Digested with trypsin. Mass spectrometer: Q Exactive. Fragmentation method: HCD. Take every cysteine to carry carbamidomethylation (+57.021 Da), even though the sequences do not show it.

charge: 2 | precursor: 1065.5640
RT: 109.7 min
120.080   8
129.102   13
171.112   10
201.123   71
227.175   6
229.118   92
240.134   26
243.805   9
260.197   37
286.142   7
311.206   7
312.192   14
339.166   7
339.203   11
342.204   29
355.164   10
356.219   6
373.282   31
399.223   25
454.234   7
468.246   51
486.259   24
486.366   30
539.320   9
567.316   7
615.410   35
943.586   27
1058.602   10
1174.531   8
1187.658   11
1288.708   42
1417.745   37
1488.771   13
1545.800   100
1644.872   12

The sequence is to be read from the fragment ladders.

The neutral mass calculated from the precursor m/z 1065.5640 and charge 2+ is 2129.113 Da.

We read the y series from the C-terminus, starting from water plus a proton (19.018):
y2 260.197: +241.179 = a mass that would fit K + L/I
y3 373.282: +113.085 = L/I
y4 486.366: +113.084 = L/I
y5 615.410: +129.044 = E
y? 943.586: +328.176 = a stretch that the mass alone does not identify
y? 1058.602: +115.016 = D
y? 1187.658: +129.056 = E
y? 1288.708: +101.050 = T
y? 1417.745: +129.037 = E
y? 1488.771: +71.026 = A
y? 1545.800: +57.029 = G
y? 1644.872: +99.072 = V
From the final y ion to the full peptide (MH+): 485.25 = a stretch that the mass alone does not identify

b ladder, read from the N-terminal end, beginning with a proton (1.007):
b2 229.118: +228.111 = a mass that would fit D + L/I, or E + V, or M + P
b3 342.204: +113.086 = L/I
b4 399.223: +57.019 = G
b5 486.259: +87.036 = S

The steps fix <gap 228.111>LGSVGAETED<gap 328.176>ELL<gap 241.179>, where a mass stands for residues that they leave open. Any L could be I.

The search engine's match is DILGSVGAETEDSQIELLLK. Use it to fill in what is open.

DI weighs 228.111, for the gap of 228.111.
SQI weighs 328.175, for the gap of 328.176.
LK weighs 241.179, for the gap of 241.179.
Calculated mass 2129.110 Da; observed 2129.113 Da.

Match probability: 99%
Peak annotations:
m/z 129.102: y1-H2O+
m/z 171.112: int LG
m/z 201.123: a2+
m/z 227.175: int IL
m/z 229.118: b2+
m/z 260.197: y2+
m/z 342.204: b3+
m/z 356.219: int IEL
m/z 373.282: y3+
m/z 399.223: b4+
m/z 468.246: b5-H2O+
m/z 486.259: b5+
m/z 486.366: y4+
m/z 567.316: b6-H2O+
m/z 615.410: y5+
m/z 943.586: y8+
m/z 1058.602: y9+
m/z 1187.658: y10+
m/z 1288.708: y11+
m/z 1417.745: y12+
m/z 1488.771: y13+
m/z 1545.800: y14+
m/z 1644.872: y15+